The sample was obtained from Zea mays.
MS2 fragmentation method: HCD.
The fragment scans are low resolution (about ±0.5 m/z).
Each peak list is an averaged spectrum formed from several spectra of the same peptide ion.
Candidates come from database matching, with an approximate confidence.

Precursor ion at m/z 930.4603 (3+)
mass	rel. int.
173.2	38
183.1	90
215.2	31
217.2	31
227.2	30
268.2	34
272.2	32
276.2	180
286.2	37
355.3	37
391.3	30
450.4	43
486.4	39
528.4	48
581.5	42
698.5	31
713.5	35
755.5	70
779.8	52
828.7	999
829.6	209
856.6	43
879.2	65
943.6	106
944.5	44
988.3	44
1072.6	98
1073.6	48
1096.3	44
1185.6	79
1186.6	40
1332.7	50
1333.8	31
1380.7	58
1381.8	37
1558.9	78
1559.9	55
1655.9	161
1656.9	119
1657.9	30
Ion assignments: 173.2: a2+ | 183.1: b2-H2O+ | 272.2: b3+ | 276.2: y2+ | 391.3: y3+ | 486.4: b5+ | 528.4: y4+ | 581.5: b6-H2O+ | 698.5: y6+ | 755.5: y7+ | 828.7: y15++ | 856.6: y8+ | 879.2: y16++ | 943.6: y9+ | 944.5: y9+ isotope | 988.3: y18++ | 1072.6: y10+ | 1073.6: y10+ isotope | 1096.3: y20++ | 1185.6: y11+ | 1186.6: y11+ isotope | 1332.7: y12+ | 1333.8: y12+ isotope | 1558.9: y14+ | 1559.9: y14+ isotope | 1655.9: y15+ | 1656.9: y15+ isotope
Top candidate: VTALTLSEMSTPPEFLESTGGLHDTR
Confidence: 0.99
Alternatives: none
Mods: none
Formula: C120H193N31O43S
Share of listed intensity explained: 80%
Bond coverage: 17 of 25
Order taken from the database: V1-A3, L4-T5, S7-E8, M9-S10, P13-E14, G21-L22, T25-R26